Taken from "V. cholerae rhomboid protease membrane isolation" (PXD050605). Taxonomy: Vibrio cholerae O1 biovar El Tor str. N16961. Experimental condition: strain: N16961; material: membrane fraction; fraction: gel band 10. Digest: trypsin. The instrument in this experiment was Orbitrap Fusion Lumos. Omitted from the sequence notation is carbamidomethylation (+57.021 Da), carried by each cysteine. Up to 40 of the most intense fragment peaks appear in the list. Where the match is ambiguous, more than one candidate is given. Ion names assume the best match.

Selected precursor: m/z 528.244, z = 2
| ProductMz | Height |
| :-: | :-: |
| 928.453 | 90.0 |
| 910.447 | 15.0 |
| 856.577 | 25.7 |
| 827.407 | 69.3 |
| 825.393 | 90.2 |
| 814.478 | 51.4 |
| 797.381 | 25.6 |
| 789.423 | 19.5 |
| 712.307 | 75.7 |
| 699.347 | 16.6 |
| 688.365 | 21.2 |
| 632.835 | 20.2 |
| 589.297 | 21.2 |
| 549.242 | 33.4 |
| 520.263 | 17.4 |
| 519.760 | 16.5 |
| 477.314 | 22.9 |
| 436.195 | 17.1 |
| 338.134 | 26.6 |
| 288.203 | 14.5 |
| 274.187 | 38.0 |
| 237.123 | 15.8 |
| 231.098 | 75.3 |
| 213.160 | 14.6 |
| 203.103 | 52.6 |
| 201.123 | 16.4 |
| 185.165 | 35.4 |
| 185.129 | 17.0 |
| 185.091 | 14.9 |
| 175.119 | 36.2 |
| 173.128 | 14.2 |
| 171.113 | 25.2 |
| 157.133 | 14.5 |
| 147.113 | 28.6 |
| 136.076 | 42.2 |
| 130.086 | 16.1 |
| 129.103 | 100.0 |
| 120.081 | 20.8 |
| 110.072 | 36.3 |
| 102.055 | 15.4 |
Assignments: 102.055 -> imm. E, 136.076 -> imm. Y, 175.119 -> y1, 203.103 -> a2, 231.098 -> b2, 274.187 -> y2, 549.242 -> y4, 712.307 -> y5, 825.393 -> y6
Peptide: TEIYCDVR
Estimated confidence: 99%
Other contenders: none
Formula: C44H70N12O16S | Theoretical neutral mass: 1054.4753 Da | Explained intensity: 35% | Bonds covered: 5 of 7 | Protein's organism: Vibrio cholerae | Order not fixed by the main ion series: T1-E2, C5-D6